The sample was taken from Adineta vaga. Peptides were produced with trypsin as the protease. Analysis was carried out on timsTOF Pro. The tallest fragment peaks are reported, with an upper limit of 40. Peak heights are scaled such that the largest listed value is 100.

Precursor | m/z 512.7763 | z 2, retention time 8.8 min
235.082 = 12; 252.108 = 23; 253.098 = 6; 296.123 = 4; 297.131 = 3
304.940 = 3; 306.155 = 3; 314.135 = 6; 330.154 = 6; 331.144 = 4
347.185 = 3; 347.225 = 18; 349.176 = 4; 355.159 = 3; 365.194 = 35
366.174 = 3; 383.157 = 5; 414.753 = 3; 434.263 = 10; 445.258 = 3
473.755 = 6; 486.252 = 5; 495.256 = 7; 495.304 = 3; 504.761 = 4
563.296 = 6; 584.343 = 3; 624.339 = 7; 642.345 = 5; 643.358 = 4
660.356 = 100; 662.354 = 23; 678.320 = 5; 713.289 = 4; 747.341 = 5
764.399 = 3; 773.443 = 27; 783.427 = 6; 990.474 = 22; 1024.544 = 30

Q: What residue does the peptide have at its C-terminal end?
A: Lysine, K.

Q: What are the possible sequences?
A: NHIPESSLK [firm]

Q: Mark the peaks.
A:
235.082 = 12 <b2-NH3>; 252.108 = 23 <b2>; 253.098 = 6 <unassigned>; 296.123 = 4 <int PES-H2O>; 297.131 = 3 <unassigned>
304.940 = 3 <unassigned>; 306.155 = 3 <unassigned>; 314.135 = 6 <int PES>; 330.154 = 6 <unassigned>; 331.144 = 4 <unassigned>
347.185 = 3 <b3-H2O>; 347.225 = 18 <y3>; 349.176 = 4 <unassigned>; 355.159 = 3 <unassigned>; 365.194 = 35 <b3>
366.174 = 3 <unassigned>; 383.157 = 5 <unassigned>; 414.753 = 3 <unassigned>; 434.263 = 10 <y4>; 445.258 = 3 <unassigned>
473.755 = 6 <unassigned>; 486.252 = 5 <unassigned>; 495.256 = 7 <unassigned>; 495.304 = 3 <unassigned>; 504.761 = 4 <unassigned>
563.296 = 6 <y5>; 584.343 = 3 <unassigned>; 624.339 = 7 <unassigned>; 642.345 = 5 <y6-H2O>; 643.358 = 4 <unassigned>
660.356 = 100 <y6>; 662.354 = 23 <unassigned>; 678.320 = 5 <b6>; 713.289 = 4 <unassigned>; 747.341 = 5 <b7-H2O>
764.399 = 3 <unassigned>; 773.443 = 27 <y7>; 783.427 = 6 <unassigned>; 990.474 = 22 <unassigned>; 1024.544 = 30 <precursor>

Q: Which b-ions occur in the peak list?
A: b2, b3 and b6.

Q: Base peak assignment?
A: That's y6 at m/z 660.356, in other words the last 6 residues (PESSLK), charge 1+.

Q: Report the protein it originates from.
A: AAA+ ATPase domain-containing protein (EDS130_LOCUS31296, A0A815EEB3, Adineta ricciae), residues 3248 to 3256; number of other genes with the same peptide: 10.

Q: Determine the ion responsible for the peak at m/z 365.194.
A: m/z 365.194 is b3: the first 3 residues (NHI), charge 1+.